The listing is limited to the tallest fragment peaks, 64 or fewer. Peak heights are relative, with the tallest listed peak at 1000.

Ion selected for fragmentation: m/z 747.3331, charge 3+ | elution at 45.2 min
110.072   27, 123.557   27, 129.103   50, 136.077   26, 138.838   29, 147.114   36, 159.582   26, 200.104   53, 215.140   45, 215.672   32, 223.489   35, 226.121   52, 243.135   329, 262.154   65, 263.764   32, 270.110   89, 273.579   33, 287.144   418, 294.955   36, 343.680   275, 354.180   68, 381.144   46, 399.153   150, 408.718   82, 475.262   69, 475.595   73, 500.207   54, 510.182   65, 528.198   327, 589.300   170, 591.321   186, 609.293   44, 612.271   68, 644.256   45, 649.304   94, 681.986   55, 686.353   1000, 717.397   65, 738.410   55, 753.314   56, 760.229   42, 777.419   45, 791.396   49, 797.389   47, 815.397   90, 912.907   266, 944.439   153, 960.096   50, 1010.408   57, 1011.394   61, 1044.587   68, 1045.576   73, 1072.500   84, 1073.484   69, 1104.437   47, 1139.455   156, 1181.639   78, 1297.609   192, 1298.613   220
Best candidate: [Acetyl]-MLEPGDEEPQQEEPPTESR
Certainty: secure, 99%
Elemental formula: C92H142N24O39S
Precursor error: +8.4 ppm
Matched intensity: 66%
Protein match: X antigen family member 3 (XAGE3, Q8WTP9)
Location: 26-44
Neutral mass: 2238.977 Da
Fragment assignments:
215.140: LE-CO internal
226.121: PQ internal
243.135: LE internal
262.154: y2
270.110: PGD internal
287.144: b2
343.680: y6(2+)
354.180: PQQ internal
399.153: EPGD internal
528.198: PGDEE internal
589.300: y5
612.271: PQQEE internal
649.304: y11(2+)
686.353: y6
797.389: y7-H2O
815.397: y7
912.907: y16(2+)
944.439: y8
1072.500: y9
1297.609: y11
1298.613: y11 isotope

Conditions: Derived from Homo sapiens. MS/MS fragmentation: HCD.